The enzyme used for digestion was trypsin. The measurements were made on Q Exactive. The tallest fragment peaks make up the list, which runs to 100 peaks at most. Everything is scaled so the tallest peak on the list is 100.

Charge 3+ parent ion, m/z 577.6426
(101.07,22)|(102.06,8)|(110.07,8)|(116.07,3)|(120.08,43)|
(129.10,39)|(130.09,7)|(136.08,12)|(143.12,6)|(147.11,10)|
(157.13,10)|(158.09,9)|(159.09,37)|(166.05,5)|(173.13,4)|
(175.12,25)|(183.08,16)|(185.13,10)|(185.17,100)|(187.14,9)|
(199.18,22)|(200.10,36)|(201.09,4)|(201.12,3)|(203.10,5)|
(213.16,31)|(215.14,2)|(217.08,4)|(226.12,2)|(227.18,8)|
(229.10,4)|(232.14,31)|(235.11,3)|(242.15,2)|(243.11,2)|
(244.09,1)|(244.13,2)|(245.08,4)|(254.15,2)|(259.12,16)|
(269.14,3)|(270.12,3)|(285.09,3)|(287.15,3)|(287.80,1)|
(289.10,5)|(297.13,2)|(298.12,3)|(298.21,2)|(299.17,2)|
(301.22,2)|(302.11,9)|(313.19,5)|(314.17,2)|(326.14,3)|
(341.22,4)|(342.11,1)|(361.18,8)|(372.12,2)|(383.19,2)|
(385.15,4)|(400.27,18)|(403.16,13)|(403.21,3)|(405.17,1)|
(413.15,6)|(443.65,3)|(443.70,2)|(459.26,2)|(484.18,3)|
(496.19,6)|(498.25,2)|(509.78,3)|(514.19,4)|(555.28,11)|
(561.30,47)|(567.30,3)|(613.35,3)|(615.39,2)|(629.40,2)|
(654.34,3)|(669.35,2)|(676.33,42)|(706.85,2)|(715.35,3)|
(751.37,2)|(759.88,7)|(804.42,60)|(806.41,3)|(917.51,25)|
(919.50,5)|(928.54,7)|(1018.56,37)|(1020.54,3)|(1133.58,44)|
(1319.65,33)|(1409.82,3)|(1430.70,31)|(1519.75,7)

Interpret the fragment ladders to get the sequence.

The neutral mass calculated from the precursor m/z 577.6426 and charge 3+ is 1729.906 Da.

y ladder, starting at 19.018 for water plus a proton, read from the C-terminus:
y1 175.12: +156.10 = R
y2 232.14: +57.02 = G
y3 361.18: +129.04 = E
y5 561.30: +200.12 = a gap that could be L/I + S, or T + V
y6 676.33: +115.03 = D
y7 804.42: +128.09 = K
y8 917.51: +113.09 = L/I
y9 1018.56: +101.05 = T
y10 1133.58: +115.02 = D
y11 1319.65: +186.07 = W
From the last y ion to the intact peptide (MH+): 411.26 = a gap that this step does not resolve

These singly charged ions give only part of the sequence: [411.26 Da]WDTLKD[200.12 Da]EGR. L stands for leucine or isoleucine, which have the same mass.

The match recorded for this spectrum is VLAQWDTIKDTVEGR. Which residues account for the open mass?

411.26 Da is VLAQ, whose residues add up to 411.248.
200.12 Da is TV, whose residues add up to 200.116.
The peptide's calculated mass is 1729.900 Da.

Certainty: very high
Fragment ions: 175.12 (y1 +R) | 232.14 (y2 +G) | 361.18 (y3 +E) | 561.30 (y5 +TV) | 676.33 (y6 +D) | 804.42 (y7 +K) | 917.51 (y8 +I) | 459.26 (y8²⁺) | 1018.56 (y9 +T) | 509.78 (y9²⁺) | 1133.58 (y10 +D) | 567.30 (y10²⁺) | 1319.65 (y11 +W) | 759.88 (y13²⁺ +AQ) | 213.16 (b2 +VL) | 158.09 (y1-NH3) | 1430.70 (y12-NH3) | 715.35 (y12-H2O²⁺) | 751.37 (y13-NH3²⁺) | 185.17 (a2) | 157.13 (int(LA-CO)) | 173.13 (int(TV-CO)) | 185.13 (int(LA)) | 187.14 (int(TI-CO)) | 200.10 (int(AQ)) | 201.12 (int(TV)) | 215.14 (int(TI)) | 217.08 (int(DT)) | 244.13 (int(KD)) | 302.11 (int(WD)) | 313.19 (int(LAQ)) | 385.15 (int(WDT-H2O)) | 403.16 (int(WDT)) | 101.07 (Q immonium) | 102.06 (E immonium) | 159.09 (W immonium)